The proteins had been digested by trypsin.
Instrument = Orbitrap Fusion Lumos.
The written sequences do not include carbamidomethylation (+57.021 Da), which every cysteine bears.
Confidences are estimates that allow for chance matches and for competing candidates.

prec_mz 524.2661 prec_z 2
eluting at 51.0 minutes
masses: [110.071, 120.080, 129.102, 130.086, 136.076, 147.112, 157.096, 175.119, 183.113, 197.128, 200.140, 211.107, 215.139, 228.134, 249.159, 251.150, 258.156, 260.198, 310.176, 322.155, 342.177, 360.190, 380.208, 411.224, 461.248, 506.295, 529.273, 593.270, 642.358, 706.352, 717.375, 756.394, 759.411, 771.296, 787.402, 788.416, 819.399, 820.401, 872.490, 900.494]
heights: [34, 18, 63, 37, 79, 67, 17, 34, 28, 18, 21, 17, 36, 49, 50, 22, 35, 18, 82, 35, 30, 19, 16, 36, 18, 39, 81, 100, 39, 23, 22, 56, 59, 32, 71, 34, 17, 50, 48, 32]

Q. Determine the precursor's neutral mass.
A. 1046.518 Da. Working: subtract the proton mass 1.00728 from the m/z, then multiply by 2.

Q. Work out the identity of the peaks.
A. 175.119: y1 +R; 322.155: y2 +M[Oxidation]; 593.270: y5 +GVD; 706.352: y6 +L; 820.401: y7 +N; 228.134: b2 +LN; 342.177: b3 +N; 258.156: y2-CH4SO; 529.273: y5-CH4SO; 642.358: y6-CH4SO; 756.394: y7-CH4SO; 211.107: b2-NH3; 200.140: a2

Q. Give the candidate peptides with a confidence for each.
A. LNNLGVDM[Oxidation]R (99%)

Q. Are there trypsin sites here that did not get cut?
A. Zero missed sites.